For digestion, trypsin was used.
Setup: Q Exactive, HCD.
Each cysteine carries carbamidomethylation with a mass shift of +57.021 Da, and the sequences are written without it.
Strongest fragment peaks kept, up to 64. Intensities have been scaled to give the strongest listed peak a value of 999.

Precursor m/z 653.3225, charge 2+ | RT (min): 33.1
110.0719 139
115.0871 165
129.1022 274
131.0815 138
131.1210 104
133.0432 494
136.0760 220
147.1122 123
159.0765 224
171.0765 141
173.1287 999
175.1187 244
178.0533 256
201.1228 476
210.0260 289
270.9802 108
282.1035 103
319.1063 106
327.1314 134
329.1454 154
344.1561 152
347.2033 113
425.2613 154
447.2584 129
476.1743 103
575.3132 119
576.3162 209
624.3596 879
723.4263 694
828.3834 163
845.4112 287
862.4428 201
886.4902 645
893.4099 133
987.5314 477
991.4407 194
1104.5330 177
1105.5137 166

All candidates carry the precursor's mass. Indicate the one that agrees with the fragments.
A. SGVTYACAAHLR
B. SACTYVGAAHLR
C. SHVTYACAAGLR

The peptide is SACTYVGAAHLR (B).

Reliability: firm
Fragment annotation: 110.0719 imm H, 131.0815 a2, 133.0432 imm C(cam), 136.0760 imm Y, 159.0765 b2, 175.1187 y1, 319.1063 b3, 425.2613 y3, 624.3596 y6, 723.4263 y7, 886.4902 y8, 987.5314 y9
Further peaks fit a co-eluting peptide: SILYDEHSVNK [z=2] - 147.1122 y1, 201.1228 b2, 447.2584 y4, 828.3834 y7, 991.4407 y8, 1104.5330 y9